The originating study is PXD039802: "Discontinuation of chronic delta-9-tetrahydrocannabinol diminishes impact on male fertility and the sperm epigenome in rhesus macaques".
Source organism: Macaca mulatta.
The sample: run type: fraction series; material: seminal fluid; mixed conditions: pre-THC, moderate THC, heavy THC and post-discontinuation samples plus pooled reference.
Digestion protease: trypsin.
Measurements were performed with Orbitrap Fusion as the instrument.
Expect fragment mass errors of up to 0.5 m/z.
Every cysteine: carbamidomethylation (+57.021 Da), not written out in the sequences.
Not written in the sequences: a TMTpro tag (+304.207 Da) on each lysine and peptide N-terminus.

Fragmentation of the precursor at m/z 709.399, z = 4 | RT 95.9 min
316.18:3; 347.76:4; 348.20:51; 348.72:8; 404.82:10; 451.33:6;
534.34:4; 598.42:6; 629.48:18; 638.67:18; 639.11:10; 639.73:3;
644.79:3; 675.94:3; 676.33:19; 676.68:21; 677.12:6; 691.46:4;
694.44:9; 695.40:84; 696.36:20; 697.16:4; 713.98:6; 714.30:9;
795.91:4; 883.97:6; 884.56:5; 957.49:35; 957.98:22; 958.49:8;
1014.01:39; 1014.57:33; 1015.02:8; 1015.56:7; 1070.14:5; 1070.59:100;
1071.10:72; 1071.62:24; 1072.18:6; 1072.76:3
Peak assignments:
348.20 → a1
404.82 → y4^2
451.33 → y1
598.42 → y2
695.40 → y3
696.36 → y3 iso1
883.97 → b14^2
957.49 → b15^2
1014.01 → b16^2
1070.59 → b17^2
Proposed sequence: AIPSIIGVNNHECGFLLPM[+15.9949]K (0.90)
Modified residues: oxidation on M19
Molecular formula: C115[13C]14H210N28[15N]4O34S2
Intensity explained: 50%
Protein's organism: Macaca mulatta
Order not fixed by the main ion series: A1-G14